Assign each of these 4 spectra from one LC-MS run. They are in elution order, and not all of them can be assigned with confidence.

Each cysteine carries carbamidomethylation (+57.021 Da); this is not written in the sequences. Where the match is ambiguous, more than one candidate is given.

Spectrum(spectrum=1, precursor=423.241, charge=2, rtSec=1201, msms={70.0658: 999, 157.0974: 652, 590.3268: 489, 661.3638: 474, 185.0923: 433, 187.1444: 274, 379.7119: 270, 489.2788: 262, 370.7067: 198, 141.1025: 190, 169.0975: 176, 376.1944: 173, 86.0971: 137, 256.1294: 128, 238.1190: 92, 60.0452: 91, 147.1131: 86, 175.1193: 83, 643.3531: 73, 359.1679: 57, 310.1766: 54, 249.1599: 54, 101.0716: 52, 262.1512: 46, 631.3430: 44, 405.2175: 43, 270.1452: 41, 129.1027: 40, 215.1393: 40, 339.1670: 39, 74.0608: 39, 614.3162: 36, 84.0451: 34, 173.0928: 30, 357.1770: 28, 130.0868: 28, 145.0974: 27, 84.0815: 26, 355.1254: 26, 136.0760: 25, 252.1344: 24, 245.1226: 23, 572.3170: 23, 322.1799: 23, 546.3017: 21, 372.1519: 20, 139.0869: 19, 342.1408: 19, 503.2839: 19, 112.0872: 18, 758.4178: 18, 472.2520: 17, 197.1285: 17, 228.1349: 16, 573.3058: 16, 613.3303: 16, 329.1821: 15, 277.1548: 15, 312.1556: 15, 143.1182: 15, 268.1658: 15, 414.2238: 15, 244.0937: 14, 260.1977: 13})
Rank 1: TLQDQLK
Confidence in the match: 45%
Also possible: -
Annotated peaks: 74.0608 -> a1+, 84.0451 -> imm(Q-NH3), 84.0815 -> imm(K-NH3), 86.0971 -> imm(L/I), 101.0716 -> imm(Q), 129.1027 -> y1-H2O+, 130.0868 -> y1-NH3+, 147.1131 -> y1+, 187.1444 -> a2+, 197.1285 -> b2-H2O+, 215.1393 -> b2+, 260.1977 -> y2+, 503.2839 -> y4+, 613.3303 -> y5-H2O+, 614.3162 -> y5-NH3+, 631.3430 -> y5+

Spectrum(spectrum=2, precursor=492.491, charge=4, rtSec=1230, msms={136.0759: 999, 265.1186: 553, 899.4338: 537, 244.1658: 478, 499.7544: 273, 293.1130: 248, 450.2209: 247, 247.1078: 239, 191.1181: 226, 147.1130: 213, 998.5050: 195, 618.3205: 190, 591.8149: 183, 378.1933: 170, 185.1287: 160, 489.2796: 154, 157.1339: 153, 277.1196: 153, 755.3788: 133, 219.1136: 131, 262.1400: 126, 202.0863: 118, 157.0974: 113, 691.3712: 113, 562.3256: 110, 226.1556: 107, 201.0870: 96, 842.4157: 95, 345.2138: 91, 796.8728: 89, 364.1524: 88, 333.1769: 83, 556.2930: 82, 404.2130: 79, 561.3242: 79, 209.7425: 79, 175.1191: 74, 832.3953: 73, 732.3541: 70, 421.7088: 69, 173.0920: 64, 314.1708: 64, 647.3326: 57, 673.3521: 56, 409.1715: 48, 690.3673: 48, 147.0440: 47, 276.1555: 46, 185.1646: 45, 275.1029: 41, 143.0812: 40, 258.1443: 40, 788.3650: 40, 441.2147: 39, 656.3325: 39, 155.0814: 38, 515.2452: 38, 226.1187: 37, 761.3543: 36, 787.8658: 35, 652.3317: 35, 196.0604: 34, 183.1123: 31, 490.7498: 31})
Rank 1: no peptide assigned

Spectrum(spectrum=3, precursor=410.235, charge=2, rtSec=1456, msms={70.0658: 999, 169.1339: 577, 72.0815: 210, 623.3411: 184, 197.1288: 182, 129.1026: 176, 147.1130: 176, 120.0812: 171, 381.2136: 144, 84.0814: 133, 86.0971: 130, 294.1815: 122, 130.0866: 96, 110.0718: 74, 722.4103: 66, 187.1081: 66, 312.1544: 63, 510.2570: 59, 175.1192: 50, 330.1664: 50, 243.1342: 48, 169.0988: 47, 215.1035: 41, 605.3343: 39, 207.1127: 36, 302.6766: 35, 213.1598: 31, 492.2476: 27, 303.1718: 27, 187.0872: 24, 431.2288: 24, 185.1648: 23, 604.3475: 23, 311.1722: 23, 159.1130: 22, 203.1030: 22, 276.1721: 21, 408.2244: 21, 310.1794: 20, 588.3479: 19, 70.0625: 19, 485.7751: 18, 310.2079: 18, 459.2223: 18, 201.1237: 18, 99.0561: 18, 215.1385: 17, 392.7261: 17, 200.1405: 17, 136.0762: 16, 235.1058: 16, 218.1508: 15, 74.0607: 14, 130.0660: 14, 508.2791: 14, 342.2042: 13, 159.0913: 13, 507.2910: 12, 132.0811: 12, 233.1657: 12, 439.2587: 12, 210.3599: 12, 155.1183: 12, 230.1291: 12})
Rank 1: PVTLDFK
Confidence in the match: 20%
Also possible: TVEVPFK, probability 20%
Annotated peaks for the first candidate: 70.0658 -> imm(P), 72.0815 -> imm(V), 74.0607 -> imm(T), 84.0814 -> imm(K-NH3), 86.0971 -> imm(L/I), 120.0812 -> imm(F), 129.1026 -> y1-H2O+, 130.0866 -> y1-NH3+, 147.1130 -> y1+, 169.1339 -> a2+, 197.1288 -> b2+, 201.1237 -> internal VT, 215.1385 -> internal TL, 276.1721 -> y2-H2O+, 294.1815 -> y2+, 303.1718 -> y5-H2O++, 312.1544 -> internal TLD-H2O, 330.1664 -> internal TLD, 508.2791 -> b5-H2O+, 605.3343 -> y5-H2O+, 623.3411 -> y5+, 722.4103 -> y6+

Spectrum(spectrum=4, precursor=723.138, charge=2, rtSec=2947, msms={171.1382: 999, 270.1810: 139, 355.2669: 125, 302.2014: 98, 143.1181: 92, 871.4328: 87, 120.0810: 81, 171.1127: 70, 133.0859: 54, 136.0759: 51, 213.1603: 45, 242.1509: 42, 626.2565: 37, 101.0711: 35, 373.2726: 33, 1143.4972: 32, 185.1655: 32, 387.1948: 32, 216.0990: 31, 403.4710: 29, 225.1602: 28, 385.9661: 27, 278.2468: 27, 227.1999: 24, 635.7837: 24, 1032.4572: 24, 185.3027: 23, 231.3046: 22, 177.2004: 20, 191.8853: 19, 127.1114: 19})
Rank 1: unassigned

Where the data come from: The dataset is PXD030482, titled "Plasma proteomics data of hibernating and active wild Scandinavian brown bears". Sample source (organism): Ursus arctos arctos. Plasma proteomics of wild subadult Scandinavian brown bears sampled during hibernation (winter) and in the active state (summer). Paired winter and summer samples from the same bears allow identification of proteins linked to hibernation physiology. Conditions of this sample: material: blood plasma (EDTA); extract: 50K MWCO filter permeate. Enzyme: trypsin. These are HCD spectra acquired on Q Exactive HF.